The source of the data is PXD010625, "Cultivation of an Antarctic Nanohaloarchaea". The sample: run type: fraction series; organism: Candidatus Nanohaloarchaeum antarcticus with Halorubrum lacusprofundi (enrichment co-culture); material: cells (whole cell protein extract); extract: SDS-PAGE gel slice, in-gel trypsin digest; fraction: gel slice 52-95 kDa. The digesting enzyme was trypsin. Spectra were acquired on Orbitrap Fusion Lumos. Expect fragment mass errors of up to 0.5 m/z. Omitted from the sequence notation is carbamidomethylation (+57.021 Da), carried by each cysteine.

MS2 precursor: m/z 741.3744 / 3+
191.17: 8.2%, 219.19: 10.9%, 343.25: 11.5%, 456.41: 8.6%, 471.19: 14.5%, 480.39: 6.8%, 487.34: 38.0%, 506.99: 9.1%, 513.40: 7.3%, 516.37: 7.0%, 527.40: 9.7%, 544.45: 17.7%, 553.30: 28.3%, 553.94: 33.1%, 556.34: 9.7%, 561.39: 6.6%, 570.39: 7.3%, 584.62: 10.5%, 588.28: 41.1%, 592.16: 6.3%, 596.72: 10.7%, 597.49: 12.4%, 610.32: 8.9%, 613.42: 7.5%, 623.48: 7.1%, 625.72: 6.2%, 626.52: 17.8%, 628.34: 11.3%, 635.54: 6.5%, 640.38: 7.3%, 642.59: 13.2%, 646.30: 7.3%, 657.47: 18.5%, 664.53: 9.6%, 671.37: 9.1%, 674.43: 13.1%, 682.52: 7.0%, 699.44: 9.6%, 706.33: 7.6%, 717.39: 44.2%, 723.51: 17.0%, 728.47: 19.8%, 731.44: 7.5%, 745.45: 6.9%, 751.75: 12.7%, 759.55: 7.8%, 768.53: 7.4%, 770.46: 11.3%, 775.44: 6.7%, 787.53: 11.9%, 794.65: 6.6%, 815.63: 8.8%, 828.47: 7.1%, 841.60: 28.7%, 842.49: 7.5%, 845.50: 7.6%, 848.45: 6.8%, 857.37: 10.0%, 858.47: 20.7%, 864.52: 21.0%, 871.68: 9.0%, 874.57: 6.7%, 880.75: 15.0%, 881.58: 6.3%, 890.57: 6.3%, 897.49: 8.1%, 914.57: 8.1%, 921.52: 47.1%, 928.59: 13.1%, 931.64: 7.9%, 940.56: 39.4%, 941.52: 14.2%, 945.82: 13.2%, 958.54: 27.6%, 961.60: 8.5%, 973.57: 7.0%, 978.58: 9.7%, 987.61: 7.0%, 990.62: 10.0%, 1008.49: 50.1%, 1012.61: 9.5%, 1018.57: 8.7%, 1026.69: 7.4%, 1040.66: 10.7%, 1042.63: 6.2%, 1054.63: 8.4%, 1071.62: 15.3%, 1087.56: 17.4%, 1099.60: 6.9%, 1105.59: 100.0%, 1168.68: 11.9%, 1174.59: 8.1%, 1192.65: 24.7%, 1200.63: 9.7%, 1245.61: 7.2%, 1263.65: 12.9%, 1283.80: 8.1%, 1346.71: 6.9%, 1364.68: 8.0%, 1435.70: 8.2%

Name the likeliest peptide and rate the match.
AFLNDLLATASPSGFETPSQR - near certain

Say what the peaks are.
mz,ion
487.34,y4
588.28,y5
717.39,y6
864.52,y7
921.52,y8
1008.49,y9
1105.59,y10
553.30,y10^2
1192.65,y11
596.72,y11^2
1263.65,y12
1364.68,y13
1435.70,y14
219.19,b2
561.39,b5
674.43,b6
787.53,b7
858.47,b8
570.39,y5-18
699.44,y6-18
1087.56,y10-18
1174.59,y11-18
1245.61,y12-18
623.48,y12-18^2
1346.71,y13-18
770.46,b7-17
1012.61,b10-18
506.99,b10-18^2
1099.60,b11-18
642.59,b13-18^2
191.17,a2

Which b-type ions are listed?
b2, b5, b6, b7 and b8.

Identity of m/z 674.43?
mz=674.43; ion=b6; description=the first 6 residues (AFLNDL), charge 1+